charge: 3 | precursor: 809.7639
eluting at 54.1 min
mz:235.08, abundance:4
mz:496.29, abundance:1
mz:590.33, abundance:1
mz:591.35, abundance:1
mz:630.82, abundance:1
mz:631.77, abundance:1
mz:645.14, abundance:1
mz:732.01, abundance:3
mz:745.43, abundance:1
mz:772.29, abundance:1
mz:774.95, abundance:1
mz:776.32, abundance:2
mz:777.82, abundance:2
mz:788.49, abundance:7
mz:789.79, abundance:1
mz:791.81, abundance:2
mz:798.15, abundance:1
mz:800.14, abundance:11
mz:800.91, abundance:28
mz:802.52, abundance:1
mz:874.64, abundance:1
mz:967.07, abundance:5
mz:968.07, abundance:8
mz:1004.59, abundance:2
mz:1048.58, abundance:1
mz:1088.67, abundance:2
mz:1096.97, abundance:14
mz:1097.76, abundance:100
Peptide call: PHPYPALTPEQKKELSDIAHR
Confidence: 0.90
Modified residues: none; Chemical formula: C109H171N31O32; Theoretical neutral mass: 2426.2706 Da; Matched intensity: 17%; Neutral mass: 2426.270 Da
Marked peaks: 235.08 [b2+], 732.01 [y19+++], 777.82 [y20+++], 800.14 [b14-H2O++], 1096.97 [y19++]

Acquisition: The sample originates from Mus musculus. Proteomic study of mouse soleus muscle under altered gravity (spaceflight, hypergravity and hindlimb unloading) to find gravity-responsive proteins linked to muscle and bone loss. Muscles from male C57BL/6J mice were analysed against matched controls, and soluble and insoluble protein fractions appear to have been measured separately. Proteins were digested with trypsin. Recorded with CID fragmentation (instrument: LTQ Orbitrap Elite). Fragment tolerance: 0.5 m/z.